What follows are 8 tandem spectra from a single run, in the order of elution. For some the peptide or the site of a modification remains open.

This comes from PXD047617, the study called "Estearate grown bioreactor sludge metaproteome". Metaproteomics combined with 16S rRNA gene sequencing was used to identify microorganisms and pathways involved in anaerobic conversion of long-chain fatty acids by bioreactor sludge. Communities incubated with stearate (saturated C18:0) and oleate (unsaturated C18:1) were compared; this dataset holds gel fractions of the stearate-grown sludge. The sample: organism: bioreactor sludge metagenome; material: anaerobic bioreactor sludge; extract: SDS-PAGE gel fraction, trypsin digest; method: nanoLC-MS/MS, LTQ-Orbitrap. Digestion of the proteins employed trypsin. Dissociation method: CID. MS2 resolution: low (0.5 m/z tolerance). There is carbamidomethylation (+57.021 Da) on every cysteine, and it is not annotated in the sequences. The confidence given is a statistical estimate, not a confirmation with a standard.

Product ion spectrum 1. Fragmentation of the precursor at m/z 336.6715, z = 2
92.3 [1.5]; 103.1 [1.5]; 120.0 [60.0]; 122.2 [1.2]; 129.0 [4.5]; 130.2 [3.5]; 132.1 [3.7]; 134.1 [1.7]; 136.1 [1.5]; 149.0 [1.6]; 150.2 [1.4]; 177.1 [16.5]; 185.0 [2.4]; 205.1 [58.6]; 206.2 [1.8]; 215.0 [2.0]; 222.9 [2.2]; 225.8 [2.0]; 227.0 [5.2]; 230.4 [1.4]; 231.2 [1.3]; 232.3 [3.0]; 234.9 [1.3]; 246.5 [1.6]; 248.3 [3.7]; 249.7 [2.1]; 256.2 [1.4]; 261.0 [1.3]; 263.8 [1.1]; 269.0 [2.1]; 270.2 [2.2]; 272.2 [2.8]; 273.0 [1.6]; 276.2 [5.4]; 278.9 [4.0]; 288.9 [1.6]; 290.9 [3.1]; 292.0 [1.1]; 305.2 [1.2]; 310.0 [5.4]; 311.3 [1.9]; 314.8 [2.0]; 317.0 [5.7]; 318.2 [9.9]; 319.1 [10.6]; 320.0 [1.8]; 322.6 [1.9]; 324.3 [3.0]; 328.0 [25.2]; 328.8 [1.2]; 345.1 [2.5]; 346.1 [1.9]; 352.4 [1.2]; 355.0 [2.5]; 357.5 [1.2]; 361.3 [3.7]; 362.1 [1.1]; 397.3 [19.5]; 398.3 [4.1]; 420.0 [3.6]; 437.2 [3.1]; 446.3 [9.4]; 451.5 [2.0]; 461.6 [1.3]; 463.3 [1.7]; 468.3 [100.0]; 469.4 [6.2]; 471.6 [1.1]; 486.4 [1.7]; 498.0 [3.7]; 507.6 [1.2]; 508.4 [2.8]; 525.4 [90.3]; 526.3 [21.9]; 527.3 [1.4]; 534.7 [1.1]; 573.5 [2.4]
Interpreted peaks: none
Putative peptide: not identified

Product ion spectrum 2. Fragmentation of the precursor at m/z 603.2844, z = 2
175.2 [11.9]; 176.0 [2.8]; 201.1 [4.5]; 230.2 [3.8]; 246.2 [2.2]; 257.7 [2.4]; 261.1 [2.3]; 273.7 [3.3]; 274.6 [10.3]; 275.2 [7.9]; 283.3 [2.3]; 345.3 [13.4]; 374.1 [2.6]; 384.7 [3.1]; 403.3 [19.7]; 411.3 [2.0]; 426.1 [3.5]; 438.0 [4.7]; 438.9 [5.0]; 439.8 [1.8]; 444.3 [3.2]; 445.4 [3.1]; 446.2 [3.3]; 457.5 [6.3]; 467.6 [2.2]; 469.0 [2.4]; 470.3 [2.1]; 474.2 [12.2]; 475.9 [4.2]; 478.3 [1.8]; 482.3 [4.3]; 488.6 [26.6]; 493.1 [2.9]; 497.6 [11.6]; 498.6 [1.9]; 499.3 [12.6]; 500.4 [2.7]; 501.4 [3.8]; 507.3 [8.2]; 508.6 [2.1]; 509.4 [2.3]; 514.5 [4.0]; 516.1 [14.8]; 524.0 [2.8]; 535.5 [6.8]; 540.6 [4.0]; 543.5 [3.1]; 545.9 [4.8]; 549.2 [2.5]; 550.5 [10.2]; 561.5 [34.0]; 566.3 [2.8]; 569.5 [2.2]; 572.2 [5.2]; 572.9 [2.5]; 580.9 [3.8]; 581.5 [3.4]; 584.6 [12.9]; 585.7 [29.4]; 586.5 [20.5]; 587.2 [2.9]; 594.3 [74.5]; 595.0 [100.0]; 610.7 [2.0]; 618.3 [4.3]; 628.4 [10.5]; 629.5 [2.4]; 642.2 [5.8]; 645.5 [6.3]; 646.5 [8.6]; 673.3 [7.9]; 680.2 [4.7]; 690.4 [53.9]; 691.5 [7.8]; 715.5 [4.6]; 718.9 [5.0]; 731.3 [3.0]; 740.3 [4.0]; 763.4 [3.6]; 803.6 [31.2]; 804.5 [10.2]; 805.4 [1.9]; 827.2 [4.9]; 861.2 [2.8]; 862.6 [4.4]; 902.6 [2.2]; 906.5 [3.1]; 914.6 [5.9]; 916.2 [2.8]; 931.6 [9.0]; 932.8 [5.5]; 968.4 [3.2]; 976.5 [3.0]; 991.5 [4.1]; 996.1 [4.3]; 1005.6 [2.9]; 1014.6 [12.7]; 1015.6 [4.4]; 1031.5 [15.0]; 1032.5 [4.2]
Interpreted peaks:
175.2 y1+
345.3 y3+
474.2 y4+
561.5 y5+
690.4 y6+
803.6 y7+
931.6 y8+
275.2 b2+
403.3 b3+
516.1 b4+
645.5 b5+
1031.5 b9+
499.3 b4-NH3+
628.4 b5-NH3+
1014.6 b9-NH3+
594.3 prec-H2O++
500.4 b4-NH3+ iso1
629.5 b5-NH3+ iso1
691.5 y6+ iso1
804.5 y7+ iso1
1015.6 b9-NH3+ iso1
1032.5 b9+ iso1
Putative peptide: CNQIESEAVR, 95%
Monoisotopic mass: 1204.5506 Da
Bonds covered: 7 of 9
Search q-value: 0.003

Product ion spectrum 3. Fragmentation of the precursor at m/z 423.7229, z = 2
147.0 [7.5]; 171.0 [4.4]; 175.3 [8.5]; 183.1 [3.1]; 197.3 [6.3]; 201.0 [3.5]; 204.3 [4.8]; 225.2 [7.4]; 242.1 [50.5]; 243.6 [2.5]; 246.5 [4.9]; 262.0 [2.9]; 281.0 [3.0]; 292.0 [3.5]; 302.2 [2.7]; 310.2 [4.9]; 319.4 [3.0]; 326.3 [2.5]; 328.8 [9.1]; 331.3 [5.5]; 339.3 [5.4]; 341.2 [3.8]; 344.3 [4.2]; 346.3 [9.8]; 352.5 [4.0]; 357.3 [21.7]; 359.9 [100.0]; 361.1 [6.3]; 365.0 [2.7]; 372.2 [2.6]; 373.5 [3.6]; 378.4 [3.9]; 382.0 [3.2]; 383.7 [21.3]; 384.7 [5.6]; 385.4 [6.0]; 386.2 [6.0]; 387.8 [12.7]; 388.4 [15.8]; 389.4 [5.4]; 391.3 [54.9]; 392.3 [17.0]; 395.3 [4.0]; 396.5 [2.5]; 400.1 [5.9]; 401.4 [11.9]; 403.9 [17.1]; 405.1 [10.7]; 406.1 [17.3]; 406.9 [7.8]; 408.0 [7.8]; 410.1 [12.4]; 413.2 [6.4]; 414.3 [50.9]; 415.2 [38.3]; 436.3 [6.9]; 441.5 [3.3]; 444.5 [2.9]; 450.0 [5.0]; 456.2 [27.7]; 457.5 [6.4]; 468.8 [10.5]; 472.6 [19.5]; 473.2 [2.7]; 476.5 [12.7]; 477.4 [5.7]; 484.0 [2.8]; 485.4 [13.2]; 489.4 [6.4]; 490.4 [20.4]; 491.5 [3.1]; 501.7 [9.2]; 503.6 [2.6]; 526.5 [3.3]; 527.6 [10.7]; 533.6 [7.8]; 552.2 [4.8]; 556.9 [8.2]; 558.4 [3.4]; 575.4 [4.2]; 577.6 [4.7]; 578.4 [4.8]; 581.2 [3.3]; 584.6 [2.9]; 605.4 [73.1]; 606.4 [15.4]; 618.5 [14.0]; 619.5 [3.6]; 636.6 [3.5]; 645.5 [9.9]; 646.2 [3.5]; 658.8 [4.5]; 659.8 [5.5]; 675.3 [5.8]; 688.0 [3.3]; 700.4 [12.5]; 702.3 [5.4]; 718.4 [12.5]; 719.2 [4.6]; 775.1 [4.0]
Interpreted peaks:
391.3 y3+
490.4 y4+
605.4 y5+
718.4 y6+
359.9 y6++
388.4 y7++
242.1 b3+
357.3 b4+
456.2 b5+
700.4 b7+
339.3 b4-H2O+
414.3 prec-H2O++
392.3 y3+ iso1
491.5 y4+ iso1
606.4 y5+ iso1
Putative peptide: AGLDVPM(ox)K, 85%
Monoisotopic mass: 845.4317 Da
Bonds covered: 6 of 7
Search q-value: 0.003

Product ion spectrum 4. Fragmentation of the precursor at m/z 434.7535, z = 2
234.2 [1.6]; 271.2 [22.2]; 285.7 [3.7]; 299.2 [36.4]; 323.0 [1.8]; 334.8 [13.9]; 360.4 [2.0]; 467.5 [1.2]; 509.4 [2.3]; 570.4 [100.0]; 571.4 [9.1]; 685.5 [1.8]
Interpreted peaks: none
Putative peptide: unknown

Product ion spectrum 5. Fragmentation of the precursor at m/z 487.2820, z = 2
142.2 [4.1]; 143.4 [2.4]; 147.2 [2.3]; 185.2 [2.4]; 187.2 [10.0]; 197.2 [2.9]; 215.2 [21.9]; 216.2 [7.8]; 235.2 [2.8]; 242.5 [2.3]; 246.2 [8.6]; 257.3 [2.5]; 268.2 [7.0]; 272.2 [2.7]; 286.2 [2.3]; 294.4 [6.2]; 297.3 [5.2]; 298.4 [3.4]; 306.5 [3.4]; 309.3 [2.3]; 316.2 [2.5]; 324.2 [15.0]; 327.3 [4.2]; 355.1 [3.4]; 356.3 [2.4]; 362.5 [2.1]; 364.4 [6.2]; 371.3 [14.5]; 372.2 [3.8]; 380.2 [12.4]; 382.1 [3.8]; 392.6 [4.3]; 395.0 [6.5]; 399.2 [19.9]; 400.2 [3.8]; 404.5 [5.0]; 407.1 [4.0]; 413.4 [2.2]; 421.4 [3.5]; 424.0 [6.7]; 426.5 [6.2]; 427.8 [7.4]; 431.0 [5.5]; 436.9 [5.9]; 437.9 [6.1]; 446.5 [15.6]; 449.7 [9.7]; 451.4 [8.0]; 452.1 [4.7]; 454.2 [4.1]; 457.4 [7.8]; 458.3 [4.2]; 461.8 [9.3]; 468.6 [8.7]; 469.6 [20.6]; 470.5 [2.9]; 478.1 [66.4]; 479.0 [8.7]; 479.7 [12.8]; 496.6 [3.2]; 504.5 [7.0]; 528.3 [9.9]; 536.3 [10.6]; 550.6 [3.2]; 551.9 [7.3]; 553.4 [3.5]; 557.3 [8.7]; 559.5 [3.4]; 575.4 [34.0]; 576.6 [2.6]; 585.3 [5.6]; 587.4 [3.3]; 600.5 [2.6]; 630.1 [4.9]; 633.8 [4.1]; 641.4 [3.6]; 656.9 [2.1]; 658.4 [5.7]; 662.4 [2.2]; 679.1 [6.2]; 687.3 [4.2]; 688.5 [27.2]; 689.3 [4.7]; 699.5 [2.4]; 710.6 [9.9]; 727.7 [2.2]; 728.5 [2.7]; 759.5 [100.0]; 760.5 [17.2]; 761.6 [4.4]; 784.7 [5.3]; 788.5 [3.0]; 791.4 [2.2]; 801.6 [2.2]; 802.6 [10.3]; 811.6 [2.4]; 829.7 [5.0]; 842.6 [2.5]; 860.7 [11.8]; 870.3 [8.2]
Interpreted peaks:
147.2 y1+
246.2 y2+
446.5 y4+
575.4 y5+
688.5 y6+
759.5 y7+
380.2 y7++
860.7 y8+
215.2 b2+
286.2 b3+
399.2 b4+
528.3 b5+
728.5 b7+
842.6 y8-H2O+
197.2 b2-H2O+
268.2 b3-H2O+
710.6 b7-H2O+
187.2 a2+
371.3 y7-H2O++ or a4+
478.1 prec-H2O++
400.2 b4+ iso1
576.6 y5+ iso1
760.5 y7+ iso1
Putative peptide: ITAIEAEVK, 95%
Monoisotopic mass: 972.5492 Da
Bonds covered: 7 of 8
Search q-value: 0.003

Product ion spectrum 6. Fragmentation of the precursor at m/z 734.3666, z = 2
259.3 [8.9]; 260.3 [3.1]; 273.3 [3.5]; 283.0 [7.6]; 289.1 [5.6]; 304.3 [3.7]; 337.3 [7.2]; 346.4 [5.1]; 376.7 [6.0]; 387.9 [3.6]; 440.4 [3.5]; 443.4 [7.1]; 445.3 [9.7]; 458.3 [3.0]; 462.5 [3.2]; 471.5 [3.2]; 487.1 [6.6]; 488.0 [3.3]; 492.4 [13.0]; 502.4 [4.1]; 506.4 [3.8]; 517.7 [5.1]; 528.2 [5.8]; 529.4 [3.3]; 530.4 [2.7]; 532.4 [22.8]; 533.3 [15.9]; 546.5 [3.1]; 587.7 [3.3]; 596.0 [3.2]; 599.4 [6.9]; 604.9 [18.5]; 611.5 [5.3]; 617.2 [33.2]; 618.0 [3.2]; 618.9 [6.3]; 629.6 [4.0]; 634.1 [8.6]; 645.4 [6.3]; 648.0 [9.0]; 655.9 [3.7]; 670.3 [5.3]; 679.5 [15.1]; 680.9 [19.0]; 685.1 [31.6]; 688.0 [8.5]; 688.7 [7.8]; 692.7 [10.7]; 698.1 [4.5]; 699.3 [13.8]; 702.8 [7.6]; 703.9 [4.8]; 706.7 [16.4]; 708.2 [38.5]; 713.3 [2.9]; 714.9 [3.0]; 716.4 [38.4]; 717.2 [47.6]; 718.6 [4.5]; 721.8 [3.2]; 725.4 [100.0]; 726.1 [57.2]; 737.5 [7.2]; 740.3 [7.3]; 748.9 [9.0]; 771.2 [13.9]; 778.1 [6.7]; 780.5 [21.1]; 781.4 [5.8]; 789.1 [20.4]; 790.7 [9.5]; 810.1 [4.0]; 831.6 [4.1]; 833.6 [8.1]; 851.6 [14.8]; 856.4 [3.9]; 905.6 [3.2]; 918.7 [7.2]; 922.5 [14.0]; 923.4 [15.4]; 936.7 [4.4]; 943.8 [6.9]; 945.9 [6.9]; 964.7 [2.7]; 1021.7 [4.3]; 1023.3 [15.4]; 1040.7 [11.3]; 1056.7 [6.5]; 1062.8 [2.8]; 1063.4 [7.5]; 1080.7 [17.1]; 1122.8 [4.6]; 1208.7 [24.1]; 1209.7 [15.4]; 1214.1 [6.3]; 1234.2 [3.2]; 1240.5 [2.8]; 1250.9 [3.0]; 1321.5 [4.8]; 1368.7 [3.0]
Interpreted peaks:
346.4 y3+
532.4 y5+
679.5 y6+
780.5 y7+
851.6 y8+
922.5 y9+
1080.7 y11+
1208.7 y12+
604.9 y12++
1368.7 y13+
685.1 y13++
546.5 b5+
617.2 b6+
833.6 y8-H2O+
905.6 y9-NH3+
528.2 b5-H2O+
599.4 b6-H2O+
670.3 b7-H2O+
771.2 b8-H2O+
445.3 b4+ or y4+
1023.3 b10+ or y10+
725.4 prec-H2O++
618.0 b6+ iso1
781.4 y7+ iso1
1209.7 y12+ iso1
Putative peptide: VCQGTAATFSVQAK, 99%
Monoisotopic mass: 1466.7188 Da
Bonds covered: 9 of 13
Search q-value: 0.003

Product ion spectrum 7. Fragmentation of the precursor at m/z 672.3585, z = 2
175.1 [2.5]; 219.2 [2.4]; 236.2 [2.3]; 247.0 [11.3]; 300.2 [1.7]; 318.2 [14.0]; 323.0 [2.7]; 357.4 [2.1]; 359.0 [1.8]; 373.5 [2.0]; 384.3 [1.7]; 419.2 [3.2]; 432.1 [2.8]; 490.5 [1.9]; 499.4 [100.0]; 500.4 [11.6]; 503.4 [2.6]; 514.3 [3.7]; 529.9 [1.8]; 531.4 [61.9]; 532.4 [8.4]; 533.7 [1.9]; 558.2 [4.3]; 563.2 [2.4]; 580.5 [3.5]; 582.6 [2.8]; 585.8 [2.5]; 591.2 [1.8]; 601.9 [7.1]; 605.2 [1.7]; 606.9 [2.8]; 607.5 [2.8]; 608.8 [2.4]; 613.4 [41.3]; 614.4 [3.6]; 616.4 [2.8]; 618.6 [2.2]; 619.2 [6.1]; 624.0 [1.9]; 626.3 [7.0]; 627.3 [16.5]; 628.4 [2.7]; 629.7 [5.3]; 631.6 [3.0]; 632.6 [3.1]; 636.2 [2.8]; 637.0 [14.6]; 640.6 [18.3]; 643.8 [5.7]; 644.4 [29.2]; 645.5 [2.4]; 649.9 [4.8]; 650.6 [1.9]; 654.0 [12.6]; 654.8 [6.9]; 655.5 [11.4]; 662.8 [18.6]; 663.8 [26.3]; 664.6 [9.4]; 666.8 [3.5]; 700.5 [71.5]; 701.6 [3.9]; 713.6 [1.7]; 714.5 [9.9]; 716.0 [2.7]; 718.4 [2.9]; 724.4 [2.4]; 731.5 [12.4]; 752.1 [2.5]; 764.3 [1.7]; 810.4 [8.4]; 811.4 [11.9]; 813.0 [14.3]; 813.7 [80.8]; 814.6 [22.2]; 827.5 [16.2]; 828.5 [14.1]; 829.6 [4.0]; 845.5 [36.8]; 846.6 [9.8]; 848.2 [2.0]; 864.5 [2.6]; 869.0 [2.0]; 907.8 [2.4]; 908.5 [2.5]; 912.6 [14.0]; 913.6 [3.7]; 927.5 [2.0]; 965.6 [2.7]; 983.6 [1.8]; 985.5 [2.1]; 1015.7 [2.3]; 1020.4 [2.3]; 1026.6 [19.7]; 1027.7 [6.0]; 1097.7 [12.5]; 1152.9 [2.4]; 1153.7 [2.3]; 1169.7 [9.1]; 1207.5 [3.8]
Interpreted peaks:
175.1 y1+
499.4 y4+
613.4 y5+
700.5 y6+
813.7 y7+
912.6 y8+
1026.6 y9+
1097.7 y10+
318.2 b3+
531.4 b5+
644.4 b6+
731.5 b7+
845.5 b8+
1169.7 b11+
384.3 y3-H2O+
300.2 b3-H2O+
514.3 b5-NH3+
626.3 b6-H2O+
627.3 b6-NH3+
714.5 b7-NH3+
827.5 b8-H2O+
219.2 a2+
503.4 a5+
616.4 a6+
500.4 y4+ iso1
532.4 b5+ iso1
614.4 y5+ iso1
628.4 b6-NH3+ iso1
645.5 b6+ iso1
701.6 y6+ iso1
814.6 y7+ iso1
846.6 b8+ iso1
913.6 y8+ iso1
1027.7 y9+ iso1
Putative peptide: M(ox)VANVISNPNIR, 95%
Monoisotopic mass: 1342.7027 Da
Bonds covered: 8 of 11
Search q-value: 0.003

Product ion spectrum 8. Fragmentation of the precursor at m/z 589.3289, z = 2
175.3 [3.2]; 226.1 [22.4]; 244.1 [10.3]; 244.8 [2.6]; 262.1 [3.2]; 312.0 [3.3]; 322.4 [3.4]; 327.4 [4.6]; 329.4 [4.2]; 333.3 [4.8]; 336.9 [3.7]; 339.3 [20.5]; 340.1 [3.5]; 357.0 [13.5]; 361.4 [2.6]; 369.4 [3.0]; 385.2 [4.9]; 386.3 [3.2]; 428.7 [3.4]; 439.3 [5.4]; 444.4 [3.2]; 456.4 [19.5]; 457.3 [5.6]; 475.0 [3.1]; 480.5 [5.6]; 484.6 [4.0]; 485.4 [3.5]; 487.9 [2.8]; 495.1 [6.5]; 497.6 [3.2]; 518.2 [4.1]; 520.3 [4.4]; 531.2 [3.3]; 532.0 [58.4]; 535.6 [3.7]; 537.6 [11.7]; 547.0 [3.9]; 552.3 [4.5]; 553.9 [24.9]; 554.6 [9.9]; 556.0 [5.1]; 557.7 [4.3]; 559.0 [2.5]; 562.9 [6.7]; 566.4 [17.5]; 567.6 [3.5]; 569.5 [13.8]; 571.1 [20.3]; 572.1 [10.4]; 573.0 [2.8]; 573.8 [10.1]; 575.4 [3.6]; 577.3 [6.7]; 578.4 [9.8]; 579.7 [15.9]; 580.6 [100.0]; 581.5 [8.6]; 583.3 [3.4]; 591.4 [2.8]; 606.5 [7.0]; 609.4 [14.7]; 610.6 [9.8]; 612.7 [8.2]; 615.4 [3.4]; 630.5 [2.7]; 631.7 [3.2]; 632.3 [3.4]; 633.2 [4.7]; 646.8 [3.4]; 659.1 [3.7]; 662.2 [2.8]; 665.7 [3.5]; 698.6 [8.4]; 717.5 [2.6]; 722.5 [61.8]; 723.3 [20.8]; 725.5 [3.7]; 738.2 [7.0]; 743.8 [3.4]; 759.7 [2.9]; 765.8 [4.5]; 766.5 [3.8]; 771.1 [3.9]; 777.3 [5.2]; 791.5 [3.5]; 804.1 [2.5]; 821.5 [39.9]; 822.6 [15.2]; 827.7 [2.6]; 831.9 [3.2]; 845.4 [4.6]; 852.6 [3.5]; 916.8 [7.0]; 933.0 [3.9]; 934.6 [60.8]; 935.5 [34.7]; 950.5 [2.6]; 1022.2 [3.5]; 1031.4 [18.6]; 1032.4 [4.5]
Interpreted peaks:
262.1 y2+
333.3 y3+
609.4 y5+
722.5 y6+
821.5 y7+
934.6 y8+
532.0 y9++
244.1 b2+
357.0 b3+
456.4 b4+
569.5 b5+
698.6 b6+
845.4 b7+
1031.4 b9+
591.4 y5-H2O+
226.1 b2-H2O+
339.3 b3-H2O+
439.3 b4-NH3+
552.3 b5-NH3+
580.6 prec-H2O++
457.3 b4+ iso1
723.3 y6+ iso1
822.6 y7+ iso1
935.5 y8+ iso1
1032.4 b9+ iso1
Putative peptide: DKLVLEFADK, 98%
Monoisotopic mass: 1176.6390 Da
Bonds covered: 9 of 9
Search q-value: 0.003